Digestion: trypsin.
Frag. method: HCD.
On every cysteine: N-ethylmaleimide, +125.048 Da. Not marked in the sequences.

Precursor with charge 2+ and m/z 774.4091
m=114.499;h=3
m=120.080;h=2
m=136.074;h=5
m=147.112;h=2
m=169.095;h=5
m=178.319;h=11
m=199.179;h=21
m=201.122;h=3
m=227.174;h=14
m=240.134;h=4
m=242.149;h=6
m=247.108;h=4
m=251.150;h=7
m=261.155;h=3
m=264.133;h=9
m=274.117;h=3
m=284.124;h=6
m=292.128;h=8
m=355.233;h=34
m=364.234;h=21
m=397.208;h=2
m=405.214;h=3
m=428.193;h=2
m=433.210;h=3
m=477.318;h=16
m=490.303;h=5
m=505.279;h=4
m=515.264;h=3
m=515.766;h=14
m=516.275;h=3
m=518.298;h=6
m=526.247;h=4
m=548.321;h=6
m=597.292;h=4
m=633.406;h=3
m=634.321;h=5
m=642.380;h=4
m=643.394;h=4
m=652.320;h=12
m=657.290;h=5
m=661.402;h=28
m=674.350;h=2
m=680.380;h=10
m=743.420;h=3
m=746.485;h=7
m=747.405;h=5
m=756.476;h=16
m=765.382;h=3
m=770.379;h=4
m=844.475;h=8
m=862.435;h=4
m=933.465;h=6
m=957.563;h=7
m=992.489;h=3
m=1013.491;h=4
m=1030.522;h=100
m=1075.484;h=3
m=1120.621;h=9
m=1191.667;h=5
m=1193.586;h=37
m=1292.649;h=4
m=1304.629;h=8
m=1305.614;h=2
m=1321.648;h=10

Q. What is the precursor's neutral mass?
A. 1546.804 Da = 2 × (m/z − 1.00728).

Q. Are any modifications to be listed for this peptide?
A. No, none to report.

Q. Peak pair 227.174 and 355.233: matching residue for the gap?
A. Between the peaks lies a gap of 128.059, matching glutamine (Q), for which the residue mass is 128.059.

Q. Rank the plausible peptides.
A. {"LLQYPADIEMLNK": "secure, 99%"}

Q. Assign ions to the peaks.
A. 147.112 (y1+); 261.155 (y2+); 505.279 (y4+); 634.321 (y5+); 747.405 (y6+); 862.435 (y7+); 933.465 (y8+); 1030.522 (y9+); 515.766 (y9++); 1193.586 (y10+); 597.292 (y10++); 1321.648 (y11+); 227.174 (b2+); 355.233 (b3+); 518.298 (b4+); 1013.491 (y9-NH3+); 1304.629 (y11-NH3+); 652.320 (y11-H2O++); 199.179 (a2+); 490.303 (a4+); 169.095 (int. PA); 242.149 (int. LQ); 264.133 (int. QY-CO); 284.124 (int. PAD); 292.128 (int. QY); 397.208 (int. PADI); 405.214 (int. LQY); 526.247 (int. PADIE); 657.290 (int. PADIEM); 136.074 (imm. Y)

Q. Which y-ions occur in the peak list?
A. y1, y2, y4, y5, y6, y7, y8, y9, y10 and y11.

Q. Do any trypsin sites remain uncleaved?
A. Count: 0.

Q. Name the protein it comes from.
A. Dienelactone hydrolase family protein (Rt10032_c14g5248, A0A511KLI9, Rhodotorula toruloides), residues 157 to 169; number of other genes with the same peptide: 2.